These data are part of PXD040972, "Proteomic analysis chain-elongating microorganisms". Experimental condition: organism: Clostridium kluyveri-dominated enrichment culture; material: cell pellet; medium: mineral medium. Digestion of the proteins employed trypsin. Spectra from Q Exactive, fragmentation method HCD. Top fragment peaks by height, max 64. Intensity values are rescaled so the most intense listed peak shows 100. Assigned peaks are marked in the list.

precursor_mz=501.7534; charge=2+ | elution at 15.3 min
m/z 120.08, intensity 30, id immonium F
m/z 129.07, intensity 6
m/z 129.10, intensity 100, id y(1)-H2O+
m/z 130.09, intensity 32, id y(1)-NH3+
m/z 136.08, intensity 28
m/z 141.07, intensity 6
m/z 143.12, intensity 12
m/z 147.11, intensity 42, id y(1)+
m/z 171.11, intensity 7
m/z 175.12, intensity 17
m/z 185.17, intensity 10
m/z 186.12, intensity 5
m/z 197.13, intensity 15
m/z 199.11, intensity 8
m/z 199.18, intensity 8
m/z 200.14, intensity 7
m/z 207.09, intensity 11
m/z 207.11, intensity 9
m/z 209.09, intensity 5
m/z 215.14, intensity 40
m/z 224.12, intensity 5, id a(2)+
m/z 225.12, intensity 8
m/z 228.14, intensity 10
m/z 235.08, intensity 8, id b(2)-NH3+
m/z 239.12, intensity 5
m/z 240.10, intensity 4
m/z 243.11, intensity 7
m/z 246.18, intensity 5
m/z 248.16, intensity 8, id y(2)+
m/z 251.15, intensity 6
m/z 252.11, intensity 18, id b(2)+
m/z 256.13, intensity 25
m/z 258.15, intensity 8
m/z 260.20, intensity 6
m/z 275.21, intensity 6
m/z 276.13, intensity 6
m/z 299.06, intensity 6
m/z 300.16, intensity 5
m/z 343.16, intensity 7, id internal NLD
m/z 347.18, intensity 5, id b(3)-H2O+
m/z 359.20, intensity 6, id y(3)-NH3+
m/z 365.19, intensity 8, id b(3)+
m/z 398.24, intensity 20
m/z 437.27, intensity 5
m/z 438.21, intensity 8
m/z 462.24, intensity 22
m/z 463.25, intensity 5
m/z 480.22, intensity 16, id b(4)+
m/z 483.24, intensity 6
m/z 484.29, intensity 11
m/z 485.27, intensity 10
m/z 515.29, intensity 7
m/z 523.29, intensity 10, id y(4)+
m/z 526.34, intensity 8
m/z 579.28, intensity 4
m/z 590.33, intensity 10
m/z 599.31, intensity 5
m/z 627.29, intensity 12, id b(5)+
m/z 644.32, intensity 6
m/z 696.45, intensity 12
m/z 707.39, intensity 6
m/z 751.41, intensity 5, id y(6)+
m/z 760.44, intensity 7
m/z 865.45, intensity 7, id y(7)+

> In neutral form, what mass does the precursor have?
The neutral mass is 1001.492 Da, from (m/z − 1.00728) × 2.

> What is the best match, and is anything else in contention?
HNLDFQTK, very high

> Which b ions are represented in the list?
b2, b3, b4 and b5.

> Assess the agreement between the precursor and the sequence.
Expected m/z 501.7538; deviation -0.8 ppm.